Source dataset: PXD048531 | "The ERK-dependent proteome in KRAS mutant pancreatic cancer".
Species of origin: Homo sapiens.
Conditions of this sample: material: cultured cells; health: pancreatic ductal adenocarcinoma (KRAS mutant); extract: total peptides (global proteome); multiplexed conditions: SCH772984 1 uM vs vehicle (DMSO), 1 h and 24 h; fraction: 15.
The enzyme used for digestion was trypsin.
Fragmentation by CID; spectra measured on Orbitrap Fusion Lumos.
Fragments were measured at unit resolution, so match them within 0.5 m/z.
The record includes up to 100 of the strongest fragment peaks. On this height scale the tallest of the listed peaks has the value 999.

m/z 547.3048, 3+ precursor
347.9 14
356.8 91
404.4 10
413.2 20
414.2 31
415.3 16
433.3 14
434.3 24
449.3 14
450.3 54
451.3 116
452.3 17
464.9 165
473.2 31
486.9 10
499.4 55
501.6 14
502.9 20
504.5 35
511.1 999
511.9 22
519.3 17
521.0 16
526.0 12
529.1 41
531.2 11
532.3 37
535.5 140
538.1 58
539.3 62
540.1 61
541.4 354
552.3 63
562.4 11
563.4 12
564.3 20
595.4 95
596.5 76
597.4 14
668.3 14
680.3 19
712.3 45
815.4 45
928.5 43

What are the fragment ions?
| m/z | ion |
|---|---|
| 451.3 | y(1) +K[TMTpro] |
| 552.3 | y(2) +T |
| 712.3 | y(3) +C[Carbamidomethyl] |
| 356.8 | y(3)++ |
| 413.2 | y(4)++ +L |
| 539.3 | b(2) +[TMTpro]-AY |
| 815.4 | b(4) +EF |
| 928.5 | b(5) +L |
| 464.9 | b(5)++ |
| 595.4 | b(7)++ +C[Carbamidomethyl]T |
| 434.3 | y(1)-NH3 |
| 541.4 | parent-H2O+++ |
| 452.3 | y(1) 13C |

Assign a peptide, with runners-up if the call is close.
* [TMTpro]-AYEFLC[Carbamidomethyl]TK[TMTpro]	99%

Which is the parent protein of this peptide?
DnaJ homolog subfamily C member 13 (DNAJC13, O75165), residues 1349 to 1356.

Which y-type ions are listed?
y1, y2, y3 and y4.